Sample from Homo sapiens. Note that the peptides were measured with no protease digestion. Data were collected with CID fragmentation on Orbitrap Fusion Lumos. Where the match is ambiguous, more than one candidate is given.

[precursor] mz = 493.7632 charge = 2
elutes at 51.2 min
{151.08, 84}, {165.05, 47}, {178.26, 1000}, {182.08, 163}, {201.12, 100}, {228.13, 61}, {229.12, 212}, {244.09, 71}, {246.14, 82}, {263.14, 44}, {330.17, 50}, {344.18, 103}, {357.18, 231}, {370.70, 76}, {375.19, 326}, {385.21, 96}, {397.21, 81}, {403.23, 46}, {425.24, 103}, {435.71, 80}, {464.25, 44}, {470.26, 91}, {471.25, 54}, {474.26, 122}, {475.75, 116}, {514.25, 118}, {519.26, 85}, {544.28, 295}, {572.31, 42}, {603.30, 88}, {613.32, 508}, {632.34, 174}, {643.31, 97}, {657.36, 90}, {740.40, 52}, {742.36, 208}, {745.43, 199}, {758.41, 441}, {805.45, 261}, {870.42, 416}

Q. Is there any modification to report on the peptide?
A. No, none.

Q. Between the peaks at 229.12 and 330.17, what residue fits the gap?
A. Taking the difference yields 101.05, in agreement with threonine (T), residue mass 101.05.

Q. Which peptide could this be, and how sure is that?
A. VETIFSKY
Estimated confidence: almost certain

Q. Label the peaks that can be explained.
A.
182.08,y(1)
397.21,y(3)
544.28,y(4)
657.36,y(5)
758.41,y(6)
229.12,b(2)
330.17,b(3)
805.45,b(7)
403.23,b(7)^2+
740.40,y(6)-H2O
370.70,y(6)-H2O^2+
870.42,y(7)-NH3
435.71,y(7)-NH3^2+
425.24,b(4)-H2O
572.31,b(5)-H2O
201.12,a(2)
344.18,int(ETI)
Another precursor seems to contribute: ALAEEVEQV [z=2] - y(2) 246.14, y(3) 375.19, b(4) 385.21, y(4) 474.26, b(5) 514.25, y(5) 603.30, b(6) 613.32, b(7) 742.36